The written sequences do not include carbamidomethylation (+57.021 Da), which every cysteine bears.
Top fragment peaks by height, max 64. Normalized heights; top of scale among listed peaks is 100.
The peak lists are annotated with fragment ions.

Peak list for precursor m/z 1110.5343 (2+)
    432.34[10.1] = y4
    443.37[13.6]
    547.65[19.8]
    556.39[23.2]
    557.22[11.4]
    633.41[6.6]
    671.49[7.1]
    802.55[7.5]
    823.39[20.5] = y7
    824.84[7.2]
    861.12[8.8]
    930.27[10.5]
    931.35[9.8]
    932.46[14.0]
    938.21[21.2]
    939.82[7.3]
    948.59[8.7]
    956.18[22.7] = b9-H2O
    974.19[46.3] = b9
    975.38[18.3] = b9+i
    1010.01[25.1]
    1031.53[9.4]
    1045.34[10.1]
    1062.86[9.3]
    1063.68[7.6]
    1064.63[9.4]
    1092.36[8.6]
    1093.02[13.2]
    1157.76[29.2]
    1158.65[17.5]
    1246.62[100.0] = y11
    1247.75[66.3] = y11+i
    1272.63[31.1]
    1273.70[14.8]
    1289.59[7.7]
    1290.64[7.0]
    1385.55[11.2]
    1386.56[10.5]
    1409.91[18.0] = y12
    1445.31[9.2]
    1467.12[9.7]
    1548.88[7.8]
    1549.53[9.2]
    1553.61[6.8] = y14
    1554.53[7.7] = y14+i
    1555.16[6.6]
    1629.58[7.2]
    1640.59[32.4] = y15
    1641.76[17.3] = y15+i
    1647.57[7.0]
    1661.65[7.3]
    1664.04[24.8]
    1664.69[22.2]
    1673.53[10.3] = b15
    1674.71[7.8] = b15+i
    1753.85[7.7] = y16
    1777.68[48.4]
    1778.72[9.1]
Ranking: {"DGYMISSGYPVNLYIDSAVR": "probable"}
Modified residues: none
Error: -1.3 ppm
Bond coverage: 8 of 19
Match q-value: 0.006
Species: Oryza sativa
Precursor neutral mass: 2219.054 Da

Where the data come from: Origin (species): Oryza sativa. Recorded for this sample: material: undifferentiated cultured cells; extract: tryptic digest. Proteolysis was carried out with trypsin. The measurements were made on LTQ Orbitrap. MS2 resolution: low (0.5 m/z tolerance).